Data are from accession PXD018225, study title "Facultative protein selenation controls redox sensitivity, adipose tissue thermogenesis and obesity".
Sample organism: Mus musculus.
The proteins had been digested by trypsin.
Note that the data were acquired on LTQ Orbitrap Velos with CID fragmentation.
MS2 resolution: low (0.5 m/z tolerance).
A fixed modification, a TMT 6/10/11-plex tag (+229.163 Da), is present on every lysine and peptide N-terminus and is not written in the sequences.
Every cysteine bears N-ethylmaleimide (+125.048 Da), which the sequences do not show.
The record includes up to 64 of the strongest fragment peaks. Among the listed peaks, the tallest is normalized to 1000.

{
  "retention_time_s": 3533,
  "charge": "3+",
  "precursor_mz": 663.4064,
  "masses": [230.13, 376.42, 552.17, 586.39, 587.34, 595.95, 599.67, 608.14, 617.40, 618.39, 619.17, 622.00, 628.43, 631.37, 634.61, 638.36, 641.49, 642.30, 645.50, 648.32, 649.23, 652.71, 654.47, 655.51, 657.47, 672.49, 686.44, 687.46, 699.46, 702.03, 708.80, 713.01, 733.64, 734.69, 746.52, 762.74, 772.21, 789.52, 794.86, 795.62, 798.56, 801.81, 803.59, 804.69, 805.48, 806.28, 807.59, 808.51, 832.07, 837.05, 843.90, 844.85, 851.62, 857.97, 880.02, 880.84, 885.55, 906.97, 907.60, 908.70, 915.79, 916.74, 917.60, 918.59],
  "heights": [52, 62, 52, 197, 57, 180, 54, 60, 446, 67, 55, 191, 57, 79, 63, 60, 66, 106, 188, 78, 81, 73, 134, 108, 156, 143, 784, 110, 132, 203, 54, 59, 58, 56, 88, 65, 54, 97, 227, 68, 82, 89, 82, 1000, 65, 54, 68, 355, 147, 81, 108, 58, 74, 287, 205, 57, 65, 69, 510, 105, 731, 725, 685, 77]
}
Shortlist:
- GIGELVSKEPFVVR | almost certain
PTMs: only the fixed ones
Precursor error: +5.1 ppm
Share of listed intensity explained: 40%
Bond coverage: 11 of 13
Protein match: Exonuclease 3'-5' domain-containing protein 2 (Exd2, Q8VEG4)
Position in protein: 412-425
Measured neutral mass: 1987.197 Da
Ion assignments: 586.39 (b4) | 587.34 (b4 isotope) | 595.95 (y8^2) | 617.40 (y5) | 618.39 (y5 isotope) | 622.00 (b8^2) | 645.50 (y9^2) | 657.47 (p-H2O^3) | 686.44 (b9^2) | 699.46 (b5) | 702.03 (y10^2) | 746.52 (y6) | 794.86 (y12^2) | 798.56 (b6) | 808.51 (b11^2) | 851.62 (y13^2) | 857.97 (b12^2) | 885.55 (b7) | 907.60 (b13^2)